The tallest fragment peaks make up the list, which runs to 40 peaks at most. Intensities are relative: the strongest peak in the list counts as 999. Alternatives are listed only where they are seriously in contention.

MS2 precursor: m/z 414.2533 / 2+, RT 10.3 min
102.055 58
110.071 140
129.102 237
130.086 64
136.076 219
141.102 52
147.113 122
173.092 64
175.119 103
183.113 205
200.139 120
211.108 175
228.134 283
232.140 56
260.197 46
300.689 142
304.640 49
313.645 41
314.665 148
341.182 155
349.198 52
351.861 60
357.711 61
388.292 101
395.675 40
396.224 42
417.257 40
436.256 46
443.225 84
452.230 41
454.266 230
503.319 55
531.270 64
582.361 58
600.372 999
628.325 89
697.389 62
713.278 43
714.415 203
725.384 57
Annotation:
mz,ion
129.102,y1-H2O
130.086,y1-NH3
147.113,y1
200.139,a2
211.108,b2-NH3
228.134,b2
260.197,y2
300.689,y5^2+
341.182,PDK internal
349.198,y6-NH3^2+
357.711,y6^2+
388.292,y3
454.266,PDKI internal
503.319,y4
582.361,y5-H2O
600.372,y5
697.389,y6-NH3
714.415,y6
Proposed sequence: INPDKIK
Est. probability: 99%
Chemical formula: C37H66N10O11
Precursor mass error: +1.0 ppm
Intensity explained: 65%
Bonds covered: 6 of 6
Measured neutral mass: 826.492 Da
Order not shown by the fragments: none

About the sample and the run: Digested with trypsin. Instrument: Orbitrap Exploris 480; fragmentation: HCD.